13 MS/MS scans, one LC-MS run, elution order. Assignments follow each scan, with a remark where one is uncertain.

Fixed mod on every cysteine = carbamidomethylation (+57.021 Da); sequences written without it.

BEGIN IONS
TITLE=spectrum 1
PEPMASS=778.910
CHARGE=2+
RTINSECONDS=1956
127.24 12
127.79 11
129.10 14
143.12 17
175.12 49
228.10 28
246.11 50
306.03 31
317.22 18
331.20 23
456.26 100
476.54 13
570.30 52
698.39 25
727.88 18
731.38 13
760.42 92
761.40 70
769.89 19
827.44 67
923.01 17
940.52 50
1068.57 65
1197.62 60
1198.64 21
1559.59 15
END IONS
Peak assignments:
m/z 175.12: y1 +R
m/z 456.26: y4 +PSP
m/z 570.30: y5 +N
m/z 698.39: y6 +K
m/z 827.44: y7 +E
m/z 940.52: y8 +L
m/z 1068.57: y9 +Q
m/z 727.88: y13(2+)
m/z 246.11: b3 +TSG
m/z 1197.62: b11
m/z 228.10: b3-H2O
m/z 769.89: p-NH3(2+)
Peptide call: TSGIEQLEKNPSPR as its M+1 isotope 0.99

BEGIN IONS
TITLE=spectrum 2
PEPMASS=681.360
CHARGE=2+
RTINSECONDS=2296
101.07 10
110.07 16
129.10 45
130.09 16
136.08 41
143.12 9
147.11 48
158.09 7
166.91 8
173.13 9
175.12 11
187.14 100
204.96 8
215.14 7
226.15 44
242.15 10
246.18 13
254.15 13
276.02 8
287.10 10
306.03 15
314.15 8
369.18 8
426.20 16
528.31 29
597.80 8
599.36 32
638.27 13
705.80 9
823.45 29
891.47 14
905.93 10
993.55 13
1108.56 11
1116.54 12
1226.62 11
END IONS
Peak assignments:
m/z 147.11: y1 +K
m/z 246.18: y2 +V
m/z 528.31: y5 +PNA
m/z 599.36: y6 +A
m/z 823.45: y8 +SH
m/z 993.55: y10 +GI
m/z 1108.56: y11 +D
m/z 254.15: b2 +[Delta:H(2)C(2)]-NL
m/z 369.18: b3 +D
m/z 426.20: b4 +G
m/z 1116.54: b11
m/z 129.10: y1-H2O
m/z 130.09: y1-NH3
m/z 226.15: a2
m/z 110.07: H immonium
Peptide call: [Delta:H(2)C(2)]-NLDGISHAPNAVK 0.90

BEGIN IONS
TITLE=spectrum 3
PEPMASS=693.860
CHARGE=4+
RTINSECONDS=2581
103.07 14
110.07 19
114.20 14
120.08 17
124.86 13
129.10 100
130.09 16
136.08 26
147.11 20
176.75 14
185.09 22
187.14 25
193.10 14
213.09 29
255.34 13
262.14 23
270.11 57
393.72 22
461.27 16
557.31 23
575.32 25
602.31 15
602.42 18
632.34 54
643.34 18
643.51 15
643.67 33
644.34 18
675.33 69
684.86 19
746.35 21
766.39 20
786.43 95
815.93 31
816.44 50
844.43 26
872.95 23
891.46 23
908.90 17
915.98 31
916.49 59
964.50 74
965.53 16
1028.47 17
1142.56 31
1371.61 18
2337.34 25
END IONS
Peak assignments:
m/z 147.11: y1 +K
m/z 262.14: y2 +D
m/z 461.27: y4 +AK
m/z 786.43: y7 +PEV
m/z 393.72: y7(2+)
m/z 684.86: y12(2+)
m/z 766.39: y13(2+) +Y
m/z 815.93: y14(2+) +V
m/z 915.98: y16(2+) +SL
m/z 964.50: y17(2+) +P
m/z 643.34: y17(3+)
m/z 575.32: b5
m/z 632.34: b6 +G
m/z 844.43: b8 +PD
m/z 129.10: y1-H2O
m/z 130.09: y1-NH3
m/z 557.31: b5-H2O
m/z 270.11: int GPD
m/z 136.08: Y immonium
m/z 643.67: y17(3+) isotope
m/z 816.44: y14(2+) isotope
Peptide call: M[Oxidation]KVTVGPDPSLVYRPDVDPEVAKDK as its M+1 isotope 0.90

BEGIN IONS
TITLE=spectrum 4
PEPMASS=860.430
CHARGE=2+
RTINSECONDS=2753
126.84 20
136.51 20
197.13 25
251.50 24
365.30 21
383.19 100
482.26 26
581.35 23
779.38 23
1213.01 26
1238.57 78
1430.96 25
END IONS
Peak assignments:
m/z 779.38: y7
m/z 1238.57: y11
m/z 197.13: b2 +[Delta:H(2)C(2)]-LG
m/z 383.19: b4 +GE
m/z 482.26: b5 +V
Peptide call: [Delta:H(2)C(2)]-LGGEVSCLVAGTKCDK 0.40; or something unlisted 0.60

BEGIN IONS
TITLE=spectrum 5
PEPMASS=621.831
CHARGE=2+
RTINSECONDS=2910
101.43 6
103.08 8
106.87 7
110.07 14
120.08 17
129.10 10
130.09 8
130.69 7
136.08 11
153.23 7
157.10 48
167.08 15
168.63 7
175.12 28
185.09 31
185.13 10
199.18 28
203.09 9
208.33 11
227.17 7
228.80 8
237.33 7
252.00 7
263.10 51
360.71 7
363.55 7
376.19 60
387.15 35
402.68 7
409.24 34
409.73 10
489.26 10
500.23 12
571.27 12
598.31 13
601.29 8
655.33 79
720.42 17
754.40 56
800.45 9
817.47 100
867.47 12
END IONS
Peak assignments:
m/z 175.12: y1 +R
m/z 598.31: y6
m/z 655.33: y7 +G
m/z 754.40: y8 +V
m/z 867.47: y9 +L
m/z 263.10: b2 +[Acetyl]-YG
m/z 376.19: b3 +L
m/z 489.26: b4 +L
m/z 110.07: H immonium
m/z 136.08: Y immonium
Peptide call: [Acetyl]-YGLLVGGAASHR 0.80; or something unlisted 0.20

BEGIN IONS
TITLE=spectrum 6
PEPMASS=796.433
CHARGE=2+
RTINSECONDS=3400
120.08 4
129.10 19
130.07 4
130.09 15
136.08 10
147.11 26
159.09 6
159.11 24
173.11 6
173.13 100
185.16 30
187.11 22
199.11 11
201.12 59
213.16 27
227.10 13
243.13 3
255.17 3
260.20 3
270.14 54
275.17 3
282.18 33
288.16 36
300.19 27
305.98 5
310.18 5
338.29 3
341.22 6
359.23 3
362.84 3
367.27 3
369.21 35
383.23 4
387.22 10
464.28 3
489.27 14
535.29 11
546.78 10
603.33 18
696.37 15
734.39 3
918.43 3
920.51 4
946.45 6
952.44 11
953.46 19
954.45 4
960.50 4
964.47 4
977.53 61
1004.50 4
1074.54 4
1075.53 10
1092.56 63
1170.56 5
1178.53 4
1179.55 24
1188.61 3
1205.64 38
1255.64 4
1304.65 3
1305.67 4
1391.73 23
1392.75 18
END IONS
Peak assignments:
m/z 147.11: y1 +K
m/z 260.20: y2 +L
m/z 920.51: y7
m/z 977.53: y8 +G
m/z 489.27: y8(2+)
m/z 1092.56: y9 +N[Deamidated]
m/z 546.78: y9(2+)
m/z 1205.64: y10 +L
m/z 603.33: y10(2+)
m/z 696.37: y12(2+) +SV
m/z 201.12: b2 +TV
m/z 288.16: b3 +S
m/z 387.22: b4 +V
m/z 129.10: y1-H2O
m/z 130.09: y1-NH3
m/z 960.50: y8-NH3
m/z 1075.53: y9-NH3
m/z 1188.61: y10-NH3
m/z 270.14: b3-H2O
m/z 369.21: b4-H2O
m/z 173.13: a2
m/z 359.23: a4
m/z 159.11: int VS-CO
m/z 185.16: int VL-CO
m/z 187.11: int VS
m/z 213.16: int VL
m/z 282.18: int SVL-H2O
m/z 300.19: int SVL
m/z 120.08: F immonium
m/z 159.09: W immonium
Peptide call: TVSVLN[Deamidated]GGFRNWLK 0.99

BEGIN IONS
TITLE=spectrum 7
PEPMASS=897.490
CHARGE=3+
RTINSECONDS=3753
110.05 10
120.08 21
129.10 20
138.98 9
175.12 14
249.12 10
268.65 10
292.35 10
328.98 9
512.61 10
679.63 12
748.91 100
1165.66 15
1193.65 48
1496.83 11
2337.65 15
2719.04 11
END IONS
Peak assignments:
m/z 175.12: y1 +R
m/z 1496.83: y13
m/z 748.91: y13(2+)
m/z 1193.65: b11
m/z 1165.66: a11
m/z 120.08: F immonium
Peptide call: NAEGKRPVELVPPESPLAQLFLER as its M+1 isotope 0.55; or something unlisted 0.45

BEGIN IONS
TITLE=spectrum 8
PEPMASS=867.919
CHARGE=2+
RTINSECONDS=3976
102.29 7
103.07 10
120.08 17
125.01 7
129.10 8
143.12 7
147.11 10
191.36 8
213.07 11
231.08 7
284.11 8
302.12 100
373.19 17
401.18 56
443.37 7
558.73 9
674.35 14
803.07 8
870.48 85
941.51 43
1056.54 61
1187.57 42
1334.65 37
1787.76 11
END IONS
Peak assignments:
m/z 674.35: y8
m/z 870.48: y10 +PV
m/z 941.51: y11 +A
m/z 1056.54: y12 +D
m/z 1187.57: y13 +M
m/z 1334.65: y14 +F
m/z 231.08: b2 +[Acetyl]-MG
m/z 302.12: b3 +A
m/z 401.18: b4 +V
m/z 213.07: b2-H2O
m/z 284.11: b3-H2O
m/z 373.19: a4
m/z 120.08: F immonium
Peptide call: [Acetyl]-MGAVFMDAPVSGGVGAAR 0.35; or something unlisted 0.65

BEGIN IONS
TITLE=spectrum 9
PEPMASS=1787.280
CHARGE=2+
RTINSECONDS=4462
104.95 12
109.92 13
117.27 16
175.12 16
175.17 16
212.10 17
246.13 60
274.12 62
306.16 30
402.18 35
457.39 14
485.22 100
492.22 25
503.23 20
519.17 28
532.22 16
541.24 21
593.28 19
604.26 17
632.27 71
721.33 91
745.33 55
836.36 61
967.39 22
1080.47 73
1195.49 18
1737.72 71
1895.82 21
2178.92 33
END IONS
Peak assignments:
m/z 175.12: y1 +R
m/z 306.16: y2 +M
m/z 492.22: y4 +GE
m/z 593.28: y5 +T
m/z 721.33: y6 +Q
m/z 836.36: y7 +D
m/z 967.39: y8 +M
m/z 1080.47: y9 +L
m/z 1195.49: y10 +D
m/z 1737.72: y14
m/z 1895.82: y16 +GT
m/z 2178.92: y19 +GPE
m/z 274.12: b2 +CI
m/z 402.18: b3 +Q
m/z 503.23: b4 +T
m/z 485.22: b4-H2O
m/z 246.13: a2
m/z 745.33: int PTCCLL
Peptide call: CIQTFPTCCLLGPEGTPVCWDLMDQTGEMR as its M+1 isotope 0.99

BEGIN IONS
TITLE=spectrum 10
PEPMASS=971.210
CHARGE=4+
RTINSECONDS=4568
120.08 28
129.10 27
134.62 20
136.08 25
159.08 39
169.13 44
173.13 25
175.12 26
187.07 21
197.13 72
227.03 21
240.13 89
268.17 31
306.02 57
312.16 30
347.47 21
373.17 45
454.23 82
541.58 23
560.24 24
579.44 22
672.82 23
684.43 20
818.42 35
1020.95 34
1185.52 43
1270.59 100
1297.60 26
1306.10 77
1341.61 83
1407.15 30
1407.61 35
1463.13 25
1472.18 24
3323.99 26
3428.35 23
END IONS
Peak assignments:
m/z 175.12: y1 +R
m/z 818.42: y6
m/z 1020.95: y16(2+)
m/z 1185.52: y19(2+) +TDI
m/z 1306.10: y22(2+) +AGL
m/z 1341.61: y23(2+) +A
m/z 1407.15: y24(2+) +M
m/z 159.08: b2 +AS
m/z 373.17: b4 +VD
m/z 1270.59: b13
m/z 1297.60: y22-NH3(2+)
m/z 1463.13: y25-NH3(2+)
m/z 240.13: b3-H2O
m/z 169.13: int PV-CO
m/z 187.07: int AD
m/z 197.13: int PV
m/z 268.17: int PVA
m/z 312.16: int VDP
m/z 454.23: int PVAAD
m/z 120.08: F immonium
m/z 136.08: Y immonium
Peptide call: ASVDPVAADLEMAAGLTDIFQHDTYCGDVWNTNKR as its M+1 isotope 0.90

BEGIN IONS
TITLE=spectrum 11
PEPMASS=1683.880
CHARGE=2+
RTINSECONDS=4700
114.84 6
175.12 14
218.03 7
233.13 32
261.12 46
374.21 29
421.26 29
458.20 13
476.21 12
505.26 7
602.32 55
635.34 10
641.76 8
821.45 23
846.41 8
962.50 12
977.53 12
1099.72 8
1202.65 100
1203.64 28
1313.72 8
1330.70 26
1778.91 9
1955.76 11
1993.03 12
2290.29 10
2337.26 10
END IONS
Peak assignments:
m/z 175.12: y1 +R
m/z 421.26: y3 +FV
m/z 635.34: y5 +VD
m/z 821.45: y7 +SV
m/z 977.53: y9 +GV
m/z 1202.65: y11 +PQ
m/z 1330.70: y12 +Q
m/z 1778.91: y16
m/z 1993.03: y18 +TL
m/z 261.12: b2 +M[Oxidation]L
m/z 476.21: b4 +SQ
m/z 962.50: b8
m/z 458.20: b4-H2O
m/z 233.13: a2
m/z 374.21: int PYL
m/z 602.32: int PYLLD
Peptide call: M[Oxidation]LSQPYLLDPSITLGQ[Deamidated]YVQPQGVSVVDFVR 0.65; or M[Oxidation]LSQPYLLDPSITLGQYVQPQGVSVVDFVR as its M+1 isotope 0.20

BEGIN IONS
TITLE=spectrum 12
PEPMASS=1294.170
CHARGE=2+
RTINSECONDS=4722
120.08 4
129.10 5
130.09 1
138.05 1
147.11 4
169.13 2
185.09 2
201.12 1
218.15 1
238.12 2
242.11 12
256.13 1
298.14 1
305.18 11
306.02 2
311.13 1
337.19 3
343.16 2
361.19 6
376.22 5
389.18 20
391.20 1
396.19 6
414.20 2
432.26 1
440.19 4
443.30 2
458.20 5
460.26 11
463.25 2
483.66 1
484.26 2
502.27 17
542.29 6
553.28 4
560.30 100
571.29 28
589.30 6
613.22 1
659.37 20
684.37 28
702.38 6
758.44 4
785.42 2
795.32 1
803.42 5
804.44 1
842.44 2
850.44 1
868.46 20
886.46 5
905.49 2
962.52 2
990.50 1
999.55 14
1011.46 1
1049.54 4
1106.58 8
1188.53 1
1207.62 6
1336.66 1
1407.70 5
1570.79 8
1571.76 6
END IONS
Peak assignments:
m/z 147.11: y1 +K
m/z 218.15: y2 +A
m/z 305.18: y3 +S
m/z 376.22: y4 +A
m/z 463.25: y5 +S
m/z 560.30: y6 +P
m/z 659.37: y7 +V
m/z 758.44: y8 +V
m/z 905.49: y9 +F
m/z 962.52: y10 +G
m/z 1049.54: y11 +S
m/z 1106.58: y12 +G
m/z 1207.62: y13 +T
m/z 1336.66: y14 +E
m/z 1407.70: y15 +A
m/z 1570.79: y16 +Y
m/z 842.44: y17(2+) +I
m/z 242.11: b3 +[Acetyl]-GAA
m/z 389.18: b4 +F
m/z 502.27: b5 +L
m/z 589.30: b6 +S
m/z 702.38: b7 +I
m/z 803.42: b8 +T
m/z 129.10: y1-H2O
m/z 130.09: y1-NH3
m/z 201.12: y2-NH3
m/z 542.29: y6-H2O
m/z 484.26: b5-H2O
m/z 571.29: b6-H2O
m/z 684.37: b7-H2O
m/z 785.42: b8-H2O
m/z 886.46: b9-H2O
m/z 999.55: b10-H2O
m/z 361.19: a4
m/z 185.09: int PS
m/z 238.12: int PSA-H2O
m/z 256.13: int PSA
m/z 343.16: int PSAS
m/z 391.20: int SGFV
m/z 414.20: int PSASA
m/z 120.08: F immonium
Peptide call: [Acetyl]-GAAFLSITTIYAETGSGFVVPSASAK 0.90

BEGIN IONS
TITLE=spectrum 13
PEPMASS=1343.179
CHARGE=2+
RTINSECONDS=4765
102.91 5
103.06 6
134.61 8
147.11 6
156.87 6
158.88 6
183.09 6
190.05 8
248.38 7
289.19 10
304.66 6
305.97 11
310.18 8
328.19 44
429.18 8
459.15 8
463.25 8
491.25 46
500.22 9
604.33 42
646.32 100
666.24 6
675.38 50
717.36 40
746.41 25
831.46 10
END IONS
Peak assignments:
m/z 147.11: y1 +K
m/z 289.19: y3 +AA
m/z 646.32: y6 +PME
m/z 717.36: y7 +A
m/z 328.19: b3 +[Delta:H(2)C(2)]-TSL
m/z 491.25: b4 +Y
m/z 604.33: b5 +L
m/z 675.38: b6 +A
m/z 746.41: b7 +A
m/z 310.18: b3-H2O
m/z 463.25: a4
m/z 429.18: int APME
m/z 500.22: int PMEAA
Peptide call: [Delta:H(2)C(2)]-TSLYLAASASAEFFADIALAPMEAAK 0.40; or something unlisted 0.60

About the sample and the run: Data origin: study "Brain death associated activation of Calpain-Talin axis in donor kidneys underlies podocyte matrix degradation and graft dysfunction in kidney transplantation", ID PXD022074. The material is from Homo sapiens. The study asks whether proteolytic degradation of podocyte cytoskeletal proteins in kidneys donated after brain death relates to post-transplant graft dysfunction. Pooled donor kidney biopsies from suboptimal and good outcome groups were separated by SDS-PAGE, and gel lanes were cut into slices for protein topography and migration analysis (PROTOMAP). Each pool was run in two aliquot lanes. Cleaved with trypsin. What were the spectra measured on? Q Exactive HF.